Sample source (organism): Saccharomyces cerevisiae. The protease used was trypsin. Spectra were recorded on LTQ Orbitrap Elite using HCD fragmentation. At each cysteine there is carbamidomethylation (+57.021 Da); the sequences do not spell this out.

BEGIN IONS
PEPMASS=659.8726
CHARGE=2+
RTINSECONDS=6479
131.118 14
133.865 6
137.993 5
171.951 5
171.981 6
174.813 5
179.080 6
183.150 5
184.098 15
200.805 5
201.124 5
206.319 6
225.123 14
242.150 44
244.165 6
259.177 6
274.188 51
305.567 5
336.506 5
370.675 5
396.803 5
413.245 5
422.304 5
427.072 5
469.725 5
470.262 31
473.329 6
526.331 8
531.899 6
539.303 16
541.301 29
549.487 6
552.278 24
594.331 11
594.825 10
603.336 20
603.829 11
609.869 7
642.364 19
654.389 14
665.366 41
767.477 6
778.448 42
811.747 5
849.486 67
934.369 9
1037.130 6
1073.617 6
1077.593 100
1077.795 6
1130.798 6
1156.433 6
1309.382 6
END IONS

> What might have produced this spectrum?
LQK(+100.02)AIIYDVR
Estimated confidence: 90%
Not ruled out: n/a

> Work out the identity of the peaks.
  274.19 y(2)+
  552.28 y(4)+
  665.37 y(5)+
  778.45 y(6)+
  849.49 y(7)+
  1077.59 y(8)+
  539.30 y(8)++
  603.34 y(9)++
  242.15 b(2)+
  470.26 b(3)+
  541.30 b(4)+
  654.39 b(5)+
  767.48 b(6)+
  594.33 y(9)-H2O++
  594.83 y(9)-NH3++
  225.12 b(2)-NH3+

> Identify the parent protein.
Prohibitin-1 (PHB1, P40961), residues 63 to 72.